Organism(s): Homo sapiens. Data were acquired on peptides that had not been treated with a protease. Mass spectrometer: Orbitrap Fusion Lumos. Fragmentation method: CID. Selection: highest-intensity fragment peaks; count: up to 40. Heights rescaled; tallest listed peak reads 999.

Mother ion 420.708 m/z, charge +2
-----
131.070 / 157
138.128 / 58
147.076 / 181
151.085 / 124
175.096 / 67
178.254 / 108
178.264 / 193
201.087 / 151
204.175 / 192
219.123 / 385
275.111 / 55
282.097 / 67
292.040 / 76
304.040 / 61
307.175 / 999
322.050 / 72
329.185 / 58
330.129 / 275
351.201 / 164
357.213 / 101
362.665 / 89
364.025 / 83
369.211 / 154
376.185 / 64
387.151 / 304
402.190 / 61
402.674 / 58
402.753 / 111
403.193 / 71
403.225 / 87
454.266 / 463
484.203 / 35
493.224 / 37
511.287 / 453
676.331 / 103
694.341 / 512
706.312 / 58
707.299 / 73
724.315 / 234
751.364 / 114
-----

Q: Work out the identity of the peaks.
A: 694.341 b7, 454.266 y5, 511.287 y6, 387.151 b4, 330.129 b3, 147.076 y2, 201.087 b2, 751.364 b8, 676.331 b7-H2O, 357.213 y4, 484.203 b5

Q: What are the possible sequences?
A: AEEGPPLGA [high, 99%]

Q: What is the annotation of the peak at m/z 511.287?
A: What appears at m/z 511.287 is y6, namely the last 6 residues (GPPLGA), charge 1+.

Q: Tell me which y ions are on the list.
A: y2, y4, y5 and y6.

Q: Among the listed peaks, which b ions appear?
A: b2, b3, b4, b5, b7 and b8.